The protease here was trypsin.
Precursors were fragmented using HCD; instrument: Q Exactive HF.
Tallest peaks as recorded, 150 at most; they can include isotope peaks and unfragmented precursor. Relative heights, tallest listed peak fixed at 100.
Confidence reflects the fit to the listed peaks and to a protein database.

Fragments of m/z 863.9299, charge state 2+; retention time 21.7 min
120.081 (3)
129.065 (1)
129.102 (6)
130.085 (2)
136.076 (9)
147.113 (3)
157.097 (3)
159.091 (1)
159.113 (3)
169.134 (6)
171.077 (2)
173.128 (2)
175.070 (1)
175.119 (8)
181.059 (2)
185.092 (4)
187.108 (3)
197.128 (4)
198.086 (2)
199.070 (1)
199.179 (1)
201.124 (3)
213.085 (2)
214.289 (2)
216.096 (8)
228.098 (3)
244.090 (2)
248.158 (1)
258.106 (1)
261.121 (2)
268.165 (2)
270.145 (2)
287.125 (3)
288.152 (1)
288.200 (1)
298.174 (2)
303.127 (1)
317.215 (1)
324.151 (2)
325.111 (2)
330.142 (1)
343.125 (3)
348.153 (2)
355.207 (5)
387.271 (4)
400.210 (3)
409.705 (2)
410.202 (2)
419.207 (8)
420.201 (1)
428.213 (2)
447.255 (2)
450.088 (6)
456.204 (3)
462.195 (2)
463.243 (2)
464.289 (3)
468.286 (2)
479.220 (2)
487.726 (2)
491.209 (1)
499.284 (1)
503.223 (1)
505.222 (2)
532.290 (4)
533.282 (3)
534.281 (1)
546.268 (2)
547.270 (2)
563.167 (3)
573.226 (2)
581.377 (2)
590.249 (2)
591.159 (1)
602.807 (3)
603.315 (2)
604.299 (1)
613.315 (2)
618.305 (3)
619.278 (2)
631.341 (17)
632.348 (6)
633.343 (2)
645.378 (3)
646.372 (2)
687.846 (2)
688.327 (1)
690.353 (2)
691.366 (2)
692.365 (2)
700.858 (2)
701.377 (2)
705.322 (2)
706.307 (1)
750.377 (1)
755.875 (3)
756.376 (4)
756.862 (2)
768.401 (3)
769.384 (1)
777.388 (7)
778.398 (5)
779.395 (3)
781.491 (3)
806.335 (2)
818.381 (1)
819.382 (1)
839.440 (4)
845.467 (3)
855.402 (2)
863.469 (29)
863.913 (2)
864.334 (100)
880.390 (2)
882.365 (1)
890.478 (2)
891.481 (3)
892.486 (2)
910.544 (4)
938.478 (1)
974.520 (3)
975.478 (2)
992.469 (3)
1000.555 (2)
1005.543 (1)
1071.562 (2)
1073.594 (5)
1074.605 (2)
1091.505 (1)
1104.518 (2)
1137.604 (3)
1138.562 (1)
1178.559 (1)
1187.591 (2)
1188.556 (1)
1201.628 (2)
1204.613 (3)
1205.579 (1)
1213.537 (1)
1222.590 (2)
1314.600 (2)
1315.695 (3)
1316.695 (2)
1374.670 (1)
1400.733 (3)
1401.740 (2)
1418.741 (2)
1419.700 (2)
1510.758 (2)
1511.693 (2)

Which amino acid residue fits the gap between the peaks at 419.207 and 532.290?
Subtraction gives 113.083, which matches the residue mass of leucine or isoleucine (L/I) (113.084).

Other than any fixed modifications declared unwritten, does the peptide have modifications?
Yep: oxidation on M13.

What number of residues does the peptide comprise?
It has 14 residues.

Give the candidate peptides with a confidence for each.
  SPYNQYESIILPM[+15.9949]R	confident, 99%

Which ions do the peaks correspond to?
136.076 immonium Y, 157.097 a2, 175.119 y1, 185.092 b2, 330.142 b3-18, 348.153 b3, 355.207 y3-64, 419.207 y3, 462.195 b4, 532.290 y4, 573.226 b5-17, 581.377 y5-64, 590.249 b5, 633.343 y10^2, 645.378 y5, 690.353 y11^2, 781.491 y7-64, 855.402 p-17^2, 882.365 b7, 974.520 y8, 1073.594 y9-64, 1074.605 y9-64 13C, 1137.604 y9, 1178.559 b10-17, 1315.695 y11-64, 1316.695 y11-64 13C

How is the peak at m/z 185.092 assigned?
Identity of m/z 185.092: b2 - the first 2 residues (SP), charge 1+.

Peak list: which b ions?
b2, b3, b4, b5 and b7.

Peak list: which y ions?
y1, y3, y4, y5, y8, y9, y10 and y11.

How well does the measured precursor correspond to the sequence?
From the calculated m/z, 863.9271, an error of +3.3 ppm follows.